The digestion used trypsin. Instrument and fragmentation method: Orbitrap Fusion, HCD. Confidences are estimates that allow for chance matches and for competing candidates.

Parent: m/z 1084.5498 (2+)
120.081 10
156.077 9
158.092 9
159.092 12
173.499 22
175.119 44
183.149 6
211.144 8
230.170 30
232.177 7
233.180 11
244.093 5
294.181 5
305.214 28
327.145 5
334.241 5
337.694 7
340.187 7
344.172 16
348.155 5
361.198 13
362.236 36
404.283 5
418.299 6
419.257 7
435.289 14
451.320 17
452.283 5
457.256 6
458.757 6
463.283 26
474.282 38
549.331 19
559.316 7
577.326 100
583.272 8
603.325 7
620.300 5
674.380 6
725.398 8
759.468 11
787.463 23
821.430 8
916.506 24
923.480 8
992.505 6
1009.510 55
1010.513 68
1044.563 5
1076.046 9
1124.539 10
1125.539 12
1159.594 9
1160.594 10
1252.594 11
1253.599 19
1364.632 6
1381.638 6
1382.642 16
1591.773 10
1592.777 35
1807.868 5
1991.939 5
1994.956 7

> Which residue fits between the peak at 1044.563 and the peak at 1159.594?
The peaks are 115.031 apart, matching aspartate (D) with residue mass 115.027.

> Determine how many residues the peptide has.
16 residues in total.

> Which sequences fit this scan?
(+304.21)-GTNPLEQDSTFAELWR (99%)

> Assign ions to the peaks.
120.081 F immonium | 158.092 y1-NH3 | 159.092 W immonium | 175.119 y1 | 183.149 int. PL-CO | 211.144 int. PL | 244.093 int. QD | 305.214 intact tag | 334.241 a1 | 340.187 int. PLE | 344.172 y2-NH3 | 348.155 int. FAE | 361.198 y2 | 362.236 b1 | 435.289 a2 | 457.256 y3-NH3 | 463.283 b2 | 474.282 y3 | 549.331 a3 | 559.316 b3-H2O | 577.326 b3 | 583.272 int. PLEQD | 603.325 y4 | 674.380 b4 | 759.468 a5 | 787.463 b5 | 821.430 y6 | 916.506 b6 | 1009.510 y8 | 1010.513 y8 isotope | 1044.563 b7 | 1076.046 precursor-NH3++ | 1124.539 y9 | 1125.539 y9 isotope | 1159.594 b8 | 1160.594 b8 isotope | 1252.594 y10 | 1381.638 y11 | 1591.773 y13

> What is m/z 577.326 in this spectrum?
It is b3 at m/z 577.326: the first 3 residues (GTN), charge 1+.

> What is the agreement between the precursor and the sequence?
The error is -0.9 ppm relative to the theoretical m/z of 1084.5508.

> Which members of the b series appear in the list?
b1, b2, b3, b4, b5, b6, b7 and b8.